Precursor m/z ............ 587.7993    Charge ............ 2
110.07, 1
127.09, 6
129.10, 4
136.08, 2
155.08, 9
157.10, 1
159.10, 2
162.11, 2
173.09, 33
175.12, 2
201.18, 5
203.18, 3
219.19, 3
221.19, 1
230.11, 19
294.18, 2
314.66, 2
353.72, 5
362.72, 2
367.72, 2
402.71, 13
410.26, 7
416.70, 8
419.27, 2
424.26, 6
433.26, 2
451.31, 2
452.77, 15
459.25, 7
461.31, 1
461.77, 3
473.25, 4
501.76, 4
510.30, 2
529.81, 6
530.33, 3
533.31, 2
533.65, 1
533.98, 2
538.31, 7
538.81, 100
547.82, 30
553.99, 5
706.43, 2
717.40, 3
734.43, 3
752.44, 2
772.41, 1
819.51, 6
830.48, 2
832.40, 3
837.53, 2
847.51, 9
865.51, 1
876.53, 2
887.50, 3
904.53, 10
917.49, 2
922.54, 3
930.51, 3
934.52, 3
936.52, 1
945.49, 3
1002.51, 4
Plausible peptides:
  (itraq8)-RS(ph)GFLGPG [0.99]
PTMs: an iTRAQ 8-plex tag on the N-terminus and phosphorylation on S2
Calculated mass: 1173.5850 Da
Precursor mass error: -0.8 ppm
Matched intensity: 59%
Backbone bonds with an ion: 4 of 7
Precursor neutral mass: 1173.584 Da
Ion assignments:
| m/z | ion |
|---|---|
| 173.09 | y2 |
| 230.11 | y3 |
| 461.31 | b1 |
| 832.40 | b4 |
| 416.70 | b4++ |
| 945.49 | b5 |
| 473.25 | b5++ |
| 1002.51 | b6 |
| 501.76 | b6++ |
| 155.08 | y2-H2O |
| 530.33 | b2-H3PO4 |
| 734.43 | b4-H3PO4 |
| 367.72 | b4-H3PO4++ |
| 847.51 | b5-H3PO4 |
| 424.26 | b5-H3PO4++ |
| 904.53 | b6-H3PO4 |
| 452.77 | b6-H3PO4++ |
| 917.49 | a5 |
| 538.81 | prec-H3PO4++ |

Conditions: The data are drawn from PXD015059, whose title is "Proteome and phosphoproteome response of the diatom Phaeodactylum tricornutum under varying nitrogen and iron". The analysed material came from Phaeodactylum tricornutum. The diatom Phaeodactylum tricornutum was grown under varying iron levels over a diel cycle, or under short-term nitrogen changes with different nitrogen sources. The proteome and phosphoproteome were profiled with iTRAQ labelling to find phosphorylation changes tied to nutrient status. Sample conditions: material: cells; fraction: fraction 2. Measured on LTQ Orbitrap Velos.